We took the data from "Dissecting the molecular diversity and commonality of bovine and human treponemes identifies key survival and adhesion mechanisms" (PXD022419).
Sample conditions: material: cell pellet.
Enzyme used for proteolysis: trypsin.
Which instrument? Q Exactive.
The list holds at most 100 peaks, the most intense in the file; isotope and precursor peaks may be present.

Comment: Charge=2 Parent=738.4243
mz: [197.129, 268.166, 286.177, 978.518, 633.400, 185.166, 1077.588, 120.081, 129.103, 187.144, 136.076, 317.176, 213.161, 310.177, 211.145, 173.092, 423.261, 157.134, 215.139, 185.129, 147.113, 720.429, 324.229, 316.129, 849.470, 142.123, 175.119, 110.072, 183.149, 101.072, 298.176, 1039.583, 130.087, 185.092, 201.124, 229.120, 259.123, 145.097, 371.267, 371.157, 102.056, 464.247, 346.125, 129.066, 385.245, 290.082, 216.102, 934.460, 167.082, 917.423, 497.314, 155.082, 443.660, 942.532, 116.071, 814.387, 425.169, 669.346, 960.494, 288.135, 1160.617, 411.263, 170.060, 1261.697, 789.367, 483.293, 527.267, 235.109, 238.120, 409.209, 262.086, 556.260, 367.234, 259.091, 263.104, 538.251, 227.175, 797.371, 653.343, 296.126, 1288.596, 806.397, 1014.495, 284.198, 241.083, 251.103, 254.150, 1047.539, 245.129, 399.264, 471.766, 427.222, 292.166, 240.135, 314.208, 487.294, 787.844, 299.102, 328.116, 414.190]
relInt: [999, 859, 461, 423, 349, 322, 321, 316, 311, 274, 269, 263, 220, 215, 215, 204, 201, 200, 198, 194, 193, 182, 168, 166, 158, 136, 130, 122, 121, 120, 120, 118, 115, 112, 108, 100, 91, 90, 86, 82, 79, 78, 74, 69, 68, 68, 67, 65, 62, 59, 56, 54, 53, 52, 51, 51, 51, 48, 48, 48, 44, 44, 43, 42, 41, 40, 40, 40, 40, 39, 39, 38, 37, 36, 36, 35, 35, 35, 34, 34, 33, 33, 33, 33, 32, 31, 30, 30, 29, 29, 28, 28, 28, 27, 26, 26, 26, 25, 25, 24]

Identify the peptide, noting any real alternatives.
ITALVEESPLLYK (confidence 0.99)

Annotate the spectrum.
E immonium: 102.056
y(1)-H2O: 129.103
y(1)-NH3: 130.087
Y immonium: 136.076
internal-TA-CO: 145.097
y(1): 147.113
internal-TA-H2O: 155.082
internal-AL-CO: 157.134
internal-SP-H2O: 167.082
internal-TA: 173.092
internal-PL-CO: 183.149
internal-SP: 185.092
internal-AL: 185.129
internal-LV-CO: 185.166
a(2): 187.144
b(2)-H2O: 197.129
internal-VE-CO: 201.124
internal-PL: 211.145
internal-LV: 213.161
b(2): 215.139
internal-LL: 227.175
internal-VE: 229.120
internal-EE-H2O: 241.083
internal-EE: 259.091
b(3)-H2O: 268.166
internal-ALV: 284.198
b(3): 286.177
y(2)-H2O: 292.166
internal-SPL: 298.176
y(2): 310.177
internal-PLL: 324.229
internal-EES-H2O: 328.116
internal-EES: 346.125
a(4): 371.267
internal-TALV: 385.245
b(4): 399.264
internal-SPLL: 411.263
y(3): 423.261
internal-ESPL: 427.222
internal-PLLY: 487.294
y(5): 633.400
y(6): 720.429
y(7): 849.470
y(8): 978.518
y(9): 1077.588
y(11): 1261.697

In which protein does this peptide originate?
Helicase HerA-like C-terminal domain-containing protein (HMPREF9195_00326, A0AA87NRK9, Treponema medium), residues 394 to 406.

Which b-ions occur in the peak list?
b2, b3 and b4.

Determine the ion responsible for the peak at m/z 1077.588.
At m/z 1077.588 the ion is y(9), which denotes the last 9 residues (VEESPLLYK), charge 1+.